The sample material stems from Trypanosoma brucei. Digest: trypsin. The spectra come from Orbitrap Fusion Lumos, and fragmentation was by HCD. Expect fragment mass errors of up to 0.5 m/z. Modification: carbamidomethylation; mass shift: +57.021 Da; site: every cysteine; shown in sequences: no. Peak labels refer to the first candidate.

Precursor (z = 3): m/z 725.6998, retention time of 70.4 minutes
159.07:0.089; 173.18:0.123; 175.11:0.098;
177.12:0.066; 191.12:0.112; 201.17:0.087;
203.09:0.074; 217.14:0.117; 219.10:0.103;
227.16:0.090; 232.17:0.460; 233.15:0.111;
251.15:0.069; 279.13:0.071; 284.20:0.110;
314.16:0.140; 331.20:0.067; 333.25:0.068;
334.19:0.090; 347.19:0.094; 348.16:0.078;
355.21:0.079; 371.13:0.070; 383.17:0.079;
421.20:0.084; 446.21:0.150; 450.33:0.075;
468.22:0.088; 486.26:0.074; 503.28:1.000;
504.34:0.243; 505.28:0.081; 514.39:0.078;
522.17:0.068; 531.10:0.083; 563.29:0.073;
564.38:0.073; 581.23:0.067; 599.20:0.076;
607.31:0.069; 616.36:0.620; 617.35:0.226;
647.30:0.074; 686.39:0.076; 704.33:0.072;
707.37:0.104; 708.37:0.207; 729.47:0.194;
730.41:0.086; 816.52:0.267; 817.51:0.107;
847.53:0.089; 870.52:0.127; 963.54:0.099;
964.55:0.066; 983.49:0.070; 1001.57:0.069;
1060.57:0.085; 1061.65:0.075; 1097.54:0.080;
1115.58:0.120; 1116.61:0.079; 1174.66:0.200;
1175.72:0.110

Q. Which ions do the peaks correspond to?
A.
y(1) +R 175.11
y(2) +G 232.17
y(3) +D 347.19
y(4) +V 446.21
y(5) +G 503.28
y(6) +I 616.36
y(7) +L 729.47
y(8) +S 816.52
y(9) +F 963.54
y(10) +P 1060.57
y(10)(2+) 531.10
y(12) +GG 1174.66
b(2) +AF 219.10
b(3) +D 334.19
b(4) +S 421.20
b(6) +PE 647.30
b(7) +G 704.33
b(10) +PSI 1001.57
b(12) +GG 1115.58
y(5)-NH3 486.26
b(2)-H2O 201.17
b(7)-H2O 686.39
b(10)-H2O 983.49
b(12)-H2O 1097.54
a(2) 191.12
y(5) M+1 504.34
y(6) M+1 617.35
y(7) M+1 730.41
y(8) M+1 817.51
y(9) M+1 964.55
b(12) M+1 1116.61
y(12) M+1 1175.72

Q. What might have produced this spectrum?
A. AFDSPEGPSIGGPFSLIGVDGR
Certainty: confident, 99%
Other possibilities: -

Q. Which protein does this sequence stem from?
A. Electon transport protein SCO1/SCO2, putative (Tb09.160.1140, Q38FS2), residues 105 to 126.

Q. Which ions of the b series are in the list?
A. b2, b3, b4, b6, b7, b10 and b12.

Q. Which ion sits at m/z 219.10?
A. Assignment for m/z 219.10: b(2), i.e. the first 2 residues (AF), charge 1+.

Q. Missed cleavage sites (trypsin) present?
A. Missed sites: 0.